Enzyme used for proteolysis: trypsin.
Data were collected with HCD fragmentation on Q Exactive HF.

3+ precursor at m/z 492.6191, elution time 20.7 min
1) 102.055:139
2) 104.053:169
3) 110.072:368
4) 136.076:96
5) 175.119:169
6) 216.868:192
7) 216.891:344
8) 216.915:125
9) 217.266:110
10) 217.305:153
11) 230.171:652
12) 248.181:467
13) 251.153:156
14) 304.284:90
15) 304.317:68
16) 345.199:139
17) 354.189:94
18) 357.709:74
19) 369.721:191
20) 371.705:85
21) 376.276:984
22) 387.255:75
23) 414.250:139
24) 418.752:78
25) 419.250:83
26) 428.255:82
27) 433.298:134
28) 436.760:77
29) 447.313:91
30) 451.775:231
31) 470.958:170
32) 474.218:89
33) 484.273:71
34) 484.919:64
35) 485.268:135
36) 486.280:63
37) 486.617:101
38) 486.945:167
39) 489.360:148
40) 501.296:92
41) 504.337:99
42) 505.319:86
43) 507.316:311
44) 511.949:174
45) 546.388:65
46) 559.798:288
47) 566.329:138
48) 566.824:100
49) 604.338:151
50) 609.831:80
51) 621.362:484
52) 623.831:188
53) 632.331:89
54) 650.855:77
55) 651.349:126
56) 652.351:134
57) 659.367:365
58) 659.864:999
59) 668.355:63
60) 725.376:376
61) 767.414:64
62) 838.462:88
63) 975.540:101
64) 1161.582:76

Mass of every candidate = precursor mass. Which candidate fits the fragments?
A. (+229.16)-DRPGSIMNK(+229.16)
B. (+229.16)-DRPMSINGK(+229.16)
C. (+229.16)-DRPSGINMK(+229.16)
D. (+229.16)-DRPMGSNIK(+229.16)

Option C: (+229.16)-DRPSGINMK(+229.16). b and y ions with a match: 9 for A, 7 for B, 11 for C and 7 for D.

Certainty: high
Matched peaks: y1 at 376.276 | intact tag at 230.171 | y3 at 621.362 | b5-NH3 at 725.376 | y2 at 507.316 | immonium M at 104.053 | p-NH3+++ at 486.945 | b2++ at 251.153 | y3-NH3 at 604.338 | b1 at 345.199 | y8++ at 566.329 | b7++ at 485.268 | y7 at 975.540 | p-H2O+++ at 486.617 | b2 at 501.296 | b6-NH3 at 838.462 | b5++ at 371.705 | b6-H2O++ at 419.250 | b6++ at 428.255 | b2-NH3 at 484.273 | b4-NH3 at 668.355